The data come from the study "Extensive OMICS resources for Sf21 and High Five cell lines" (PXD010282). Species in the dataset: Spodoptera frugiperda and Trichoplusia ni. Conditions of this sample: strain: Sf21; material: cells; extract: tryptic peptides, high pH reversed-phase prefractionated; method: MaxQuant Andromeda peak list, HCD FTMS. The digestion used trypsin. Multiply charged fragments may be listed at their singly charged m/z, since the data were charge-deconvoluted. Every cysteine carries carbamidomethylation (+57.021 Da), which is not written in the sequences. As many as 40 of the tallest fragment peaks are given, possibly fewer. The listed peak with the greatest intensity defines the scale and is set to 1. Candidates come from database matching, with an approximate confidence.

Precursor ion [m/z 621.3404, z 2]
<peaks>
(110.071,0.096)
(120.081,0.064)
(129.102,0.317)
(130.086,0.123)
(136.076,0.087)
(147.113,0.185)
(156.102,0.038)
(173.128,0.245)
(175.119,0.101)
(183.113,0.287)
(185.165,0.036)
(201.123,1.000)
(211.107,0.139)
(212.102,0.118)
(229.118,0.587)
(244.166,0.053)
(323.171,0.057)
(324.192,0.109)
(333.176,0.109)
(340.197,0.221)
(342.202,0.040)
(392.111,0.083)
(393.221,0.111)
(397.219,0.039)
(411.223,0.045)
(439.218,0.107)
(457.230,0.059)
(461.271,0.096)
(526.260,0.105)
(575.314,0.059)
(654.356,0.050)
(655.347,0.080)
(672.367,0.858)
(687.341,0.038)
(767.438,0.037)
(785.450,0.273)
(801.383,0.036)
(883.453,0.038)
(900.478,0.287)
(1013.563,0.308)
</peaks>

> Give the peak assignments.
y1-H2O at 129.102, y1-NH3 at 130.086, y1 at 147.113, a2 at 201.123, b2-H2O at 211.107, PN internal at 212.102, b2 at 229.118, b3-H2O at 324.192, y3 at 333.176, PNK internal at 340.197, b3 at 342.202, PNKG internal at 397.219, b4-H2O at 439.218, b4 at 457.230, y4 at 461.271, PNKGE internal at 526.260, y5 at 575.314, y6-H2O at 654.356, y6-NH3 at 655.347, y6 at 672.367, y7-H2O at 767.438, y7 at 785.450, y8-NH3 at 883.453, y8 at 900.478, y9 at 1013.563

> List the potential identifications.
EVLDLPNKGEK (0.99)